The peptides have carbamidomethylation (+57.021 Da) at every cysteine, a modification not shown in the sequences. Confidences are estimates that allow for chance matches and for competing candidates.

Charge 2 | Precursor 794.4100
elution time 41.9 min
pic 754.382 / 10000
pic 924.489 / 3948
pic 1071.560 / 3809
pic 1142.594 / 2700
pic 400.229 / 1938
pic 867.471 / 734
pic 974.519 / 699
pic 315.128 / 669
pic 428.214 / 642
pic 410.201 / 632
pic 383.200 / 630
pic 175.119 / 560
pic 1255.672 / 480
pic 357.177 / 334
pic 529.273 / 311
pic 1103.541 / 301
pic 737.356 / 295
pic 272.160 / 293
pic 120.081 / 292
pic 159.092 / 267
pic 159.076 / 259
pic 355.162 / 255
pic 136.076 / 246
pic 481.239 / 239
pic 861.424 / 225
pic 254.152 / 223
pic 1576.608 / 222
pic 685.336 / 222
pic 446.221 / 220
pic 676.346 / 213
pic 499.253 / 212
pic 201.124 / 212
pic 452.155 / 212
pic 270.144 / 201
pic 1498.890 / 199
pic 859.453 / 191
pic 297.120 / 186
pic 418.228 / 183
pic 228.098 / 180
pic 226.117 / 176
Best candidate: ASSSLAFGIPQEPQR
Posterior probability: 99%
Runners-up: none in contention
Modifications: none
Formula: C69H110N20O23
Calculated monoisotopic mass: 1586.8053 Da
Precursor error: +0.1 ppm
Bond coverage: 10 of 14
Order taken from the database: A1-S2, P10-Q11, P13-Q14
Fragment assignments:
pic 754.382 / 10000 <y6>
pic 924.489 / 3948 <y8>
pic 1071.560 / 3809 <y9>
pic 1142.594 / 2700 <y10>
pic 400.229 / 1938 <y3>
pic 867.471 / 734 <y7>
pic 974.519 / 699 <?>
pic 315.128 / 669 <b4-H2O>
pic 428.214 / 642 <b5-H2O>
pic 410.201 / 632 <?>
pic 383.200 / 630 <y3-NH3>
pic 175.119 / 560 <y1>
pic 1255.672 / 480 <y11>
pic 357.177 / 334 <?>
pic 529.273 / 311 <y4>
pic 1103.541 / 301 <?>
pic 737.356 / 295 <y6-NH3>
pic 272.160 / 293 <int(SLA)>
pic 120.081 / 292 <imm F>
pic 159.092 / 267 <?>
pic 159.076 / 259 <b2>
pic 355.162 / 255 <int(PQE)>
pic 136.076 / 246 <?>
pic 481.239 / 239 <?>
pic 861.424 / 225 <?>
pic 254.152 / 223 <int(SLA-H2O)>
pic 1576.608 / 222 <?>
pic 685.336 / 222 <?>
pic 446.221 / 220 <b5>
pic 676.346 / 213 <?>
pic 499.253 / 212 <b6-H2O>
pic 201.124 / 212 <int(SL)>
pic 452.155 / 212 <?>
pic 270.144 / 201 <?>
pic 1498.890 / 199 <?>
pic 859.453 / 191 <?>
pic 297.120 / 186 <?>
pic 418.228 / 183 <a5>
pic 228.098 / 180 <b3-H2O>
pic 226.117 / 176 <int(PQ)>

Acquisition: The sample was sourced from Homo sapiens. Dissociation method: HCD.